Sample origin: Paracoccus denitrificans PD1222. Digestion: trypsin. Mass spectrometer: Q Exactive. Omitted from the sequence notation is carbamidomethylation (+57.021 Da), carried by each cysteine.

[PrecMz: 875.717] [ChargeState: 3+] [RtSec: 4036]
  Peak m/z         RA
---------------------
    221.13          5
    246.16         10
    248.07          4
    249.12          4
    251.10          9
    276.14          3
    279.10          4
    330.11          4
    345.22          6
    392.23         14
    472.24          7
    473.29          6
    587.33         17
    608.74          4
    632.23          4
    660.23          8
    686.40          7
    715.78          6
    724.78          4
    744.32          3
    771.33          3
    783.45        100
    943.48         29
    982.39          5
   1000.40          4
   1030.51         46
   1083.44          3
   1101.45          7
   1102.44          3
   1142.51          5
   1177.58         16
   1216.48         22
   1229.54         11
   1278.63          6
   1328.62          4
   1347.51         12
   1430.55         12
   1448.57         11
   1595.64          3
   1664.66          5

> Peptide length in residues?
Residues: 23.

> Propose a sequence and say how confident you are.
DYEDHPGSVTDMTFSCPVNQVAR (very high, 99%)

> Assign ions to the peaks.
783.45	y7
1030.51	y9
943.48	y8
1216.48	b11
587.33	y5
1177.58	y10
392.23	y7²⁺
1347.51	b12
1430.55	b13-H2O
1448.57	b13
246.16	y2
251.10	a2
660.23	b5
472.24	y8²⁺
1101.45	b10
686.40	y6
1278.63	y11
473.29	y4
715.78	b13-H2O²⁺
345.22	y3
221.13	int. TF-CO
1664.66	b15-H2O
982.39	b9-H2O
1000.40	b9
608.74	b11²⁺
632.23	a5
279.10	b2
249.12	int. TF
724.78	b13²⁺
248.07	int. SC
1083.44	b10-H2O
1595.64	b14